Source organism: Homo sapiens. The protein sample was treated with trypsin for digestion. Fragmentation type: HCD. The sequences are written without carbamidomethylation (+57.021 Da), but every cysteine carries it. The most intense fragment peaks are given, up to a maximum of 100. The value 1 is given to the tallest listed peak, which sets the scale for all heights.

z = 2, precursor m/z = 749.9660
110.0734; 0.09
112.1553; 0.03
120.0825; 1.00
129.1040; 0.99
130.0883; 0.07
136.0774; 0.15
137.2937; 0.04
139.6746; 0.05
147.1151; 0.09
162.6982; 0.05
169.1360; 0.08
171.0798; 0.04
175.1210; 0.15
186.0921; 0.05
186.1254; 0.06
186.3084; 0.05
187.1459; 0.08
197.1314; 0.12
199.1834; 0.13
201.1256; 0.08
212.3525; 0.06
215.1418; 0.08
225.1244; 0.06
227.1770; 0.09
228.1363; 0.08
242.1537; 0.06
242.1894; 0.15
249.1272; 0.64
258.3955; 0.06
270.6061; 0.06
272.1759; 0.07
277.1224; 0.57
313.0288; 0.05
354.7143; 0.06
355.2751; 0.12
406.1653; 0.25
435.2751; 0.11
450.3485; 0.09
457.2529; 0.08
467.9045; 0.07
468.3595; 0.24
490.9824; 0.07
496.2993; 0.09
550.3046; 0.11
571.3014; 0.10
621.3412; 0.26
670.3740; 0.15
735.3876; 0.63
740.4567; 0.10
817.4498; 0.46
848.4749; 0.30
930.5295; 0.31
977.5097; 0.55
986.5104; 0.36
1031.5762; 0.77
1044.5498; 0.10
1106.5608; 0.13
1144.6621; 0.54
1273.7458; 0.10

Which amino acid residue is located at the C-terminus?
That is arginine (R).

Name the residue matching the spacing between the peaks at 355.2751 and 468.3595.
Subtraction gives 113.0844, which matches the residue mass of leucine or isoleucine (L/I) (113.0841).

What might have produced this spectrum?
1. ILKLTLFVNGQPR [very high, 99%]

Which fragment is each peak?
immonium F (120.0825), y1 (175.1210), a2 (199.1834), b2 (227.1770), y2 (272.1759), b3 (355.2751), b4-H2O (450.3485), y4 (457.2529), b4 (468.3595), y5 (571.3014), y6 (670.3740), y7 (817.4498), y8 (930.5295), y9 (1031.5762), y10 (1144.6621)

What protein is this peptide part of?
Protein TFG (TFG, Q92734), residues 83 to 95.

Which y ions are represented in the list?
y1, y2, y4, y5, y6, y7, y8, y9 and y10.

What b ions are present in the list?
b2, b3 and b4.